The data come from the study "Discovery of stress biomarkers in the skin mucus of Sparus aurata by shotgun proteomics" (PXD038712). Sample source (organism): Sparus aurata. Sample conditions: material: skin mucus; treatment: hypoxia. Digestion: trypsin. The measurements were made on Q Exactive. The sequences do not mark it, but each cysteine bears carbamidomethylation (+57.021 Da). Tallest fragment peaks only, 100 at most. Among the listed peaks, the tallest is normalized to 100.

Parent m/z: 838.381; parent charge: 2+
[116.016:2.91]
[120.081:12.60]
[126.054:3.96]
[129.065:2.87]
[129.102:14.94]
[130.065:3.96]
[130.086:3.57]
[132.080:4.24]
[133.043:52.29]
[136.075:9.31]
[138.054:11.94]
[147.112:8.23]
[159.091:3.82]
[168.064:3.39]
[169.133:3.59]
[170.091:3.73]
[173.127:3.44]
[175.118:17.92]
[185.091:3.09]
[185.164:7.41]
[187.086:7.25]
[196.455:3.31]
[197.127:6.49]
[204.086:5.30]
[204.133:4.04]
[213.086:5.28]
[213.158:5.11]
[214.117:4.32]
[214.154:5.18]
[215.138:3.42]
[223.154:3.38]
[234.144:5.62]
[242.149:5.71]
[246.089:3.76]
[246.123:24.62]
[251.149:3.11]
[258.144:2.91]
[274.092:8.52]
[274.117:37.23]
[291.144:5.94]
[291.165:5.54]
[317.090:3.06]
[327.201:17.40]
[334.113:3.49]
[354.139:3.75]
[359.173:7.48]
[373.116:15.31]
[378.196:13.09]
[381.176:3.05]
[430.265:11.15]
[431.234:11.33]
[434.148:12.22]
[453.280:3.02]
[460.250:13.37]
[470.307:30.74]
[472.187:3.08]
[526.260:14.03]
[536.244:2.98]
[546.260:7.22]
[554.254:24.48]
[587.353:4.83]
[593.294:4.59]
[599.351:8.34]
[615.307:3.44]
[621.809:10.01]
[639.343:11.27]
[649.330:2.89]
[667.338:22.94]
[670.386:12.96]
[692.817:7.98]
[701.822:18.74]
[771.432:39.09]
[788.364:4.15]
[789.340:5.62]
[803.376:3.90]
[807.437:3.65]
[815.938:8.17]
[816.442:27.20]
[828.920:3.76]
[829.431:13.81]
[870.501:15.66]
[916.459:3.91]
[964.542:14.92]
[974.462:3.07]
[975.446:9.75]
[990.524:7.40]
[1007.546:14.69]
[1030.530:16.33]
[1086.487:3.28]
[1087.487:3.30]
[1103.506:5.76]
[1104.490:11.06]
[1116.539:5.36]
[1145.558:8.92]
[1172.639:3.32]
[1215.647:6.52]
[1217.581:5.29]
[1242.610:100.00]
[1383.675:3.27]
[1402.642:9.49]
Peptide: SWCPDCVTAEPVVR (99%)
Calculated mass: 1674.7494 Da | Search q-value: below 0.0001 | Protein's organism: Sparus aurata | Precursor neutral mass: 1674.747 Da | Residues the ladder does not order: S1-W2, P11-V13
Annotated peaks: imm(C(cam)) (133.043), imm(W) (159.091), y_1 (175.118), a_2 (246.123), b_2 (274.117), internal CPD (373.116), b_3 (434.148), y_4-NH3 (453.280), y_4 (470.307), internal PDCV (472.187), y_5 (599.351), y_11++ (621.809), y_6 (670.386), y_12-H2O++ (692.817), y_12++ (701.822), y_7 (771.432), y_8 (870.501), y_9 (1030.530), y_10 (1145.558), y_11 (1242.610), y_12 (1402.642)